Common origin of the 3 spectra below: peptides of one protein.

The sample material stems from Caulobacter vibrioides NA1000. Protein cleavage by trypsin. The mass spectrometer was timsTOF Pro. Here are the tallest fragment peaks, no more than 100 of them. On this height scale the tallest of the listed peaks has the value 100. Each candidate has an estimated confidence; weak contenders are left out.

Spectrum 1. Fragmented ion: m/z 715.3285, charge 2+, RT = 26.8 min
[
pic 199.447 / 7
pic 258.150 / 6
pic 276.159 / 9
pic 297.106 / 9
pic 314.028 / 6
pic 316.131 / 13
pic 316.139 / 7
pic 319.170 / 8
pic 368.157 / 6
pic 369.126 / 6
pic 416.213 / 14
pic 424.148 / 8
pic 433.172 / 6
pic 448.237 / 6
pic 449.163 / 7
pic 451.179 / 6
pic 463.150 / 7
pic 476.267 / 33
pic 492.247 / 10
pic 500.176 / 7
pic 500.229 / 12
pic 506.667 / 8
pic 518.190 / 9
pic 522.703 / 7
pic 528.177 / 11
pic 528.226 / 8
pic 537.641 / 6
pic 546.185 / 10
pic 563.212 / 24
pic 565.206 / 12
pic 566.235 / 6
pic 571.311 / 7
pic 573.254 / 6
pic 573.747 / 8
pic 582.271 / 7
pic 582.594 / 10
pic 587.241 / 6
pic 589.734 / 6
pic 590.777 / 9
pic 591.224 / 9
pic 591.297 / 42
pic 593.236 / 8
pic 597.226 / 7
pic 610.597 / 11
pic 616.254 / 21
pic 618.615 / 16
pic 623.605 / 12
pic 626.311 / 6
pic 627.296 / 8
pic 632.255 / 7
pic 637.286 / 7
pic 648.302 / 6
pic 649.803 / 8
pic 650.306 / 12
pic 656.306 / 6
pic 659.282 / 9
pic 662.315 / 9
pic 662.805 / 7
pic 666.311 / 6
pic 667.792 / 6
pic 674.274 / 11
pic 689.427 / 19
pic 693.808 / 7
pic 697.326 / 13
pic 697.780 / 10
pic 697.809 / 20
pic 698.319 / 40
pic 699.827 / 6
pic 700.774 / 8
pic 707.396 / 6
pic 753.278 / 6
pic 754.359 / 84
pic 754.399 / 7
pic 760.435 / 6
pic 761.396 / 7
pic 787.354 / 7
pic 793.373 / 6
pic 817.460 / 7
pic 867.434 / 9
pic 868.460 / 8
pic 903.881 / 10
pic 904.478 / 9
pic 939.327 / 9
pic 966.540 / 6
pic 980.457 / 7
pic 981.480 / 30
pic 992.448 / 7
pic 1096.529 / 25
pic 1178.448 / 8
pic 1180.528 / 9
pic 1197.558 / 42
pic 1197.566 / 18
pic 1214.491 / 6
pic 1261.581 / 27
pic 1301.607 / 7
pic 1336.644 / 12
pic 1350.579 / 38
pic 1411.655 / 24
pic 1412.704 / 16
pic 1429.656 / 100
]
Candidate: MTTDNIYDTVEK - high, 99%
Marked peaks: 1429.656 is precursor, 754.359 is y6, 591.297 is y5, 476.267 is y4, 981.480 is y8, 1096.529 is y9, 563.212 is b5, 1197.566 is y10, 316.131 is b3-18, 650.306 is y11^2+ M+1, 546.185 is b5-17, 659.282 is b6-17, 867.434 is y7, 1180.528 is y10-17, 590.777 is y10-17^2+, 276.159 is y2, 649.803 is y11^2+, 449.163 is b4, 258.150 is y2-18

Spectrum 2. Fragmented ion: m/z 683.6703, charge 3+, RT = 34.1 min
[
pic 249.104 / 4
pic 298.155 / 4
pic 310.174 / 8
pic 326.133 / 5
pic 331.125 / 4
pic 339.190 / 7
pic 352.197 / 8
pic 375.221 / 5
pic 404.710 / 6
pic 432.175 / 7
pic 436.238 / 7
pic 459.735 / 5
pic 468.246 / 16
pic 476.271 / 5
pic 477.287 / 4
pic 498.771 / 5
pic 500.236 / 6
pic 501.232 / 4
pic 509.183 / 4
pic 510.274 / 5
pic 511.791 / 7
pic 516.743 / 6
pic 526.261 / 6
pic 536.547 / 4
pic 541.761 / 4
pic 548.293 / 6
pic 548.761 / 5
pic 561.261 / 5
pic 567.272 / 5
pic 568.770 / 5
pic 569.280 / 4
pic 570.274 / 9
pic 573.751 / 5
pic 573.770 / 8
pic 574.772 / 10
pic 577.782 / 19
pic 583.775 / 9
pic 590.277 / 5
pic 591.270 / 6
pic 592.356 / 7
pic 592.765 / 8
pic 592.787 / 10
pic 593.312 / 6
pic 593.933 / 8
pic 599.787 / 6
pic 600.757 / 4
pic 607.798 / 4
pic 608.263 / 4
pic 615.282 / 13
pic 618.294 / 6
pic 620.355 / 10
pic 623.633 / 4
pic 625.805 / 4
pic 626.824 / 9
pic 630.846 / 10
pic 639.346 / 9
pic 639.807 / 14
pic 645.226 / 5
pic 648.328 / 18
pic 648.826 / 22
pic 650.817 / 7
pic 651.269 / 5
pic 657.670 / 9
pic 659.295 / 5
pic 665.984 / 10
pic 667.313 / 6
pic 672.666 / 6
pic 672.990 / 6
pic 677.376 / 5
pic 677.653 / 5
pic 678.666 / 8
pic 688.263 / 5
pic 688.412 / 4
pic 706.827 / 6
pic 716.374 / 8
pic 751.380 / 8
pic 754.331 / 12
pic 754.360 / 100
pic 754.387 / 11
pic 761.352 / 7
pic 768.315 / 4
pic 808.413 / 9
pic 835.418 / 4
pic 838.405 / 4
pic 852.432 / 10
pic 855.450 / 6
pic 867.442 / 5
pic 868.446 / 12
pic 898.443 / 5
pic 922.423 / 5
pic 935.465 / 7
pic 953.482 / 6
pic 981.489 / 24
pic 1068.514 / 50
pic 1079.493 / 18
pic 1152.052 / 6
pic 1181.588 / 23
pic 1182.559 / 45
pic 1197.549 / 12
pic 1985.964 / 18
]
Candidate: GIQHLAMTTDNIYDTVEK - high, 99%
Marked peaks: 754.360 is y6, 1068.514 is b10, 1182.559 is b11, 981.489 is y8, 648.826 is b12^2+ M+1, 648.328 is b12^2+, 1079.493 is y9-17, 468.246 is b9-18^2+, 639.807 is b12-17^2+, 1197.549 is y10, 620.355 is b6, 852.432 is b8, 751.380 is b7, 432.175 is int(TTDN), 935.465 is b9-18, 436.238 is b4, 592.356 is a6, 953.482 is b9, 706.827 is y12-17^2+, 548.761 is y9^2+, 375.221 is y3, 590.277 is y10-18^2+, 476.271 is y4, 867.442 is y7, 835.418 is b8-17, 331.125 is int(TDN)

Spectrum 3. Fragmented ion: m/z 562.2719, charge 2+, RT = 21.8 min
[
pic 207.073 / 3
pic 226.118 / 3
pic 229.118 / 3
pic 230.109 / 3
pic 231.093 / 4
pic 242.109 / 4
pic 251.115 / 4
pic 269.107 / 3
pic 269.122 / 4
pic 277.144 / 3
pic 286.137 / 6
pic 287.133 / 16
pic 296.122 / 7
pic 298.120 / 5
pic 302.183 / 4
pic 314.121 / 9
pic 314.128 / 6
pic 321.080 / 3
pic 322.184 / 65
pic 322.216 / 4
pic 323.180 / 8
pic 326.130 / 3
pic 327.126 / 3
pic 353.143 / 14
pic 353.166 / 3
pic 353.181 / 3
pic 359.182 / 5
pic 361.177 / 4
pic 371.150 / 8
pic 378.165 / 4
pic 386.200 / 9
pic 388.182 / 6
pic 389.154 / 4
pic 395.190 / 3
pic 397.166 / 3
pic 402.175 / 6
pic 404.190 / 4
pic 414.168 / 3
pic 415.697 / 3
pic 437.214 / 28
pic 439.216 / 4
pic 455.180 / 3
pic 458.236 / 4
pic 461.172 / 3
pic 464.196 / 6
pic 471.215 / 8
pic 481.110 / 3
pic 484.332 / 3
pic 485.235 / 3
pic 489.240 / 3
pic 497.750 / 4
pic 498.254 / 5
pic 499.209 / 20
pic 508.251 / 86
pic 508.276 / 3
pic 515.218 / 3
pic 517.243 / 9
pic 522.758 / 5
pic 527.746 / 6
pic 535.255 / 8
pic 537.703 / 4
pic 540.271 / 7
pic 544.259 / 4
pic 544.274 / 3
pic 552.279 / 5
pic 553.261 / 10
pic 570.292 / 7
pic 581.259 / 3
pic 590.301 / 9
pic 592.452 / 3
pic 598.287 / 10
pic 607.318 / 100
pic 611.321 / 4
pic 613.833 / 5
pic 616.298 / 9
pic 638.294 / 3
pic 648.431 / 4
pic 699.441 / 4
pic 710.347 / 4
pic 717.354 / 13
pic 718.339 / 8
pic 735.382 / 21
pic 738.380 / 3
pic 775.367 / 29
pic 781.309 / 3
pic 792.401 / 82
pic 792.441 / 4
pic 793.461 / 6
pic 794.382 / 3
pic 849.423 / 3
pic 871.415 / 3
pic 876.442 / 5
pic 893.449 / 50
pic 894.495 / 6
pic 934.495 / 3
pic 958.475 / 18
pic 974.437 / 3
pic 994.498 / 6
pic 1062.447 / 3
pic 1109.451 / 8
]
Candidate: ETTGQVADFR - high, 99%
Marked peaks: 607.318 is y5, 508.251 is y4, 792.401 is y7, 322.184 is y2, 893.449 is y8, 775.367 is y7-17, 437.214 is y3, 735.382 is y6, 499.209 is b5-18, 287.133 is int(TGQ), 717.354 is y6-18, 598.287 is b6-18, 553.261 is precursor-18^2+, 386.200 is int(TGQV), 616.298 is b6, 590.301 is y5-17, 718.339 is y6-17, 371.150 is b4-18, 388.182 is int(TTGQ), 994.498 is y9, 359.182 is y6-18^2+, 269.122 is int(TGQ-18), 497.750 is y9^2+, 489.240 is y9-17^2+

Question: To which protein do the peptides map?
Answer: 4-hydroxyphenylpyruvate dioxygenase (CCNA_02616, A0A0H3CB33).

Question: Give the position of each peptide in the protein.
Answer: ETTGQVADFR (63-72), GIQHLAMTTDNIYDTVEK (239-256), MTTDNIYDTVEK (245-256).

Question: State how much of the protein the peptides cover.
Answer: A total of 28 of 357 residues (8%).